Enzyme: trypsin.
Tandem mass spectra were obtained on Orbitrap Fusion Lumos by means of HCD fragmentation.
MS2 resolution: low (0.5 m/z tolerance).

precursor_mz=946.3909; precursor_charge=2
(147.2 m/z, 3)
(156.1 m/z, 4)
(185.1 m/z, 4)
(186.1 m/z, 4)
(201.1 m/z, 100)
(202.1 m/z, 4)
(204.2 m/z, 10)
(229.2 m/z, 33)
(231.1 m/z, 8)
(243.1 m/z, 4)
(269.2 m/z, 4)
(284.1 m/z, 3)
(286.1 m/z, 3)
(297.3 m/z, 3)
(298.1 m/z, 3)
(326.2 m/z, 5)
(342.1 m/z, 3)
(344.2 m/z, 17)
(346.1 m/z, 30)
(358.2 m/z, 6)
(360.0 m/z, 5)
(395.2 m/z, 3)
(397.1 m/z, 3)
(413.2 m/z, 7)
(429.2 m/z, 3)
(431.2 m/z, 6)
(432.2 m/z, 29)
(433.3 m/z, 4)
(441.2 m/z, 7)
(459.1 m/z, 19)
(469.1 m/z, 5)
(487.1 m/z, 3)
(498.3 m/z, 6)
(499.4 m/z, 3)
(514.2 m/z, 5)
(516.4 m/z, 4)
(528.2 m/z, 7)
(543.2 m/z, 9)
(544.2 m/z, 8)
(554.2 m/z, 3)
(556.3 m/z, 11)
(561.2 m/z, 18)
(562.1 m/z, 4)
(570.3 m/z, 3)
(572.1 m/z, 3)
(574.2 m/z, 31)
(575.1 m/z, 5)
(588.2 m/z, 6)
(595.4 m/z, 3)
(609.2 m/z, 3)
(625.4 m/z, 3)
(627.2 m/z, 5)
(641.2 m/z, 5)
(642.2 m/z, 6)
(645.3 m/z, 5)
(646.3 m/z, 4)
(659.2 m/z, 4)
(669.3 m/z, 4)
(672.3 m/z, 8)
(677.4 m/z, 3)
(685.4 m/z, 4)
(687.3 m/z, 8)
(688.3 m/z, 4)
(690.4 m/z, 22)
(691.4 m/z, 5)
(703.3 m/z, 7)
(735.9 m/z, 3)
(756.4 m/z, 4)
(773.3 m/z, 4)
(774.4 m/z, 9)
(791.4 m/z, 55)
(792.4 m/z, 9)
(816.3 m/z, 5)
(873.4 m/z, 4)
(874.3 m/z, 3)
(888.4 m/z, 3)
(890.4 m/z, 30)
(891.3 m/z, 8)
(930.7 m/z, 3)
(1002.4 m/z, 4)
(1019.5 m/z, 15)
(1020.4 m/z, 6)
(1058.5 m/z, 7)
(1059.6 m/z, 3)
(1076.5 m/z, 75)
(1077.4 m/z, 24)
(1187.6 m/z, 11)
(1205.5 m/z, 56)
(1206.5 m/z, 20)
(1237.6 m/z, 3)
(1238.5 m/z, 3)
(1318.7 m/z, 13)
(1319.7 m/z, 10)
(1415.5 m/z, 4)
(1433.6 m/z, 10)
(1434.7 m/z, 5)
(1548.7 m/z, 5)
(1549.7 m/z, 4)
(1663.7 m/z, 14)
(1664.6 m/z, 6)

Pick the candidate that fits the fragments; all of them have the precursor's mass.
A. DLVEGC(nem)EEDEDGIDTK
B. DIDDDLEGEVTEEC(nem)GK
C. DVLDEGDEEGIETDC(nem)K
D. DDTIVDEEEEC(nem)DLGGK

Best fit: B
In terms of matched b and y ions, the counts are 5 for A, 24 for B, 9 for C and 6 for D.

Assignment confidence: near certain
Fragment ions: 147.2 y(1), 186.1 y(2)-H2O, 201.1 a(2), 204.2 y(2), 229.2 b(2), 326.2 b(3)-H2O, 344.2 b(3), 431.2 a(4), 432.2 y(3), 433.3 y(3) M+1, 441.2 b(4)-H2O, 459.1 b(4), 543.2 y(4)-H2O, 556.3 b(5)-H2O, 561.2 y(4), 562.1 y(4) M+1, 574.2 b(5), 575.1 b(5) M+1, 659.2 a(6), 669.3 b(6)-H2O, 672.3 y(5)-H2O, 687.3 b(6), 688.3 b(6) M+1, 690.4 y(5), 691.4 y(5) M+1, 773.3 y(6)-H2O, 774.4 y(6)-NH3, 791.4 y(6), 792.4 y(6) M+1, 816.3 b(7), 890.4 y(7), 891.3 y(7) M+1, 1019.5 y(8), 1020.4 y(8) M+1, 1058.5 y(9)-H2O, 1059.6 y(9)-H2O M+1, 1076.5 y(9), 1077.4 y(9) M+1, 1205.5 y(10), 1206.5 y(10) M+1, 1318.7 y(11), 1319.7 y(11) M+1, 1433.6 y(12), 1434.7 y(12) M+1, 1548.7 y(13), 1549.7 y(13) M+1, 1663.7 y(14), 1664.6 y(14) M+1